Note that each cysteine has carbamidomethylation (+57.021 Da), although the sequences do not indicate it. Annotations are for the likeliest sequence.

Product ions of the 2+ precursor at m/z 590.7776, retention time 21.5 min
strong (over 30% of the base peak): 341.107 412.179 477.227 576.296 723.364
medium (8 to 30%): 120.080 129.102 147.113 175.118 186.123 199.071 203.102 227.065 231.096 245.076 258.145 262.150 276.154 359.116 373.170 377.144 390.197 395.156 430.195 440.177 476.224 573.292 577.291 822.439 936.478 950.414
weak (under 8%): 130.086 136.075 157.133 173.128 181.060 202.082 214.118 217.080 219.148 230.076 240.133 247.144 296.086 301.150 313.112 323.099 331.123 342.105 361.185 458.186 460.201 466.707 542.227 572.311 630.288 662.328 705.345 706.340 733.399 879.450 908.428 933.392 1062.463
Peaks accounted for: 723.364 -> y6, 477.227 -> y4, 576.296 -> y5, 341.107 -> b3-H2O, 359.116 -> b3, 227.065 -> b2-H2O, 120.080 -> imm. F, 440.177 -> b4-H2O, 129.102 -> y1-H2O, 390.197 -> y3, 822.439 -> y7, 245.076 -> b2, 936.478 -> y8, 430.195 -> a4, 186.123 -> int NV-CO, 147.113 -> y1, 276.154 -> y2, 258.145 -> y2-H2O, 373.170 -> y3-NH3, 458.186 -> b4, 331.123 -> a3, 230.076 -> int DN, 217.080 -> a2, 706.340 -> y6-NH3, 202.082 -> int SN, 460.201 -> y4-NH3, 130.086 -> y1-NH3, 219.148 -> int VF-CO, 247.144 -> int VF, 361.185 -> int NVF, 214.118 -> int NV, 705.345 -> y6-H2O, 301.150 -> int VSN
Assignment: EDNVFVSNEK (near certain)
Mods: none
Mass error: -0.1 ppm
Explained intensity: 66%
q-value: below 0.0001
Organism: Caenorhabditis elegans
Precursor neutral mass: 1179.541 Da
Stretches of unproven order: E1-D2

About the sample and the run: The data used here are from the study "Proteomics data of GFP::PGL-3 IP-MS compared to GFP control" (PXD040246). The origin of the sample is Caenorhabditis elegans. Proteins were digested with trypsin. How were the spectra acquired? On Orbitrap Exploris 480, using HCD.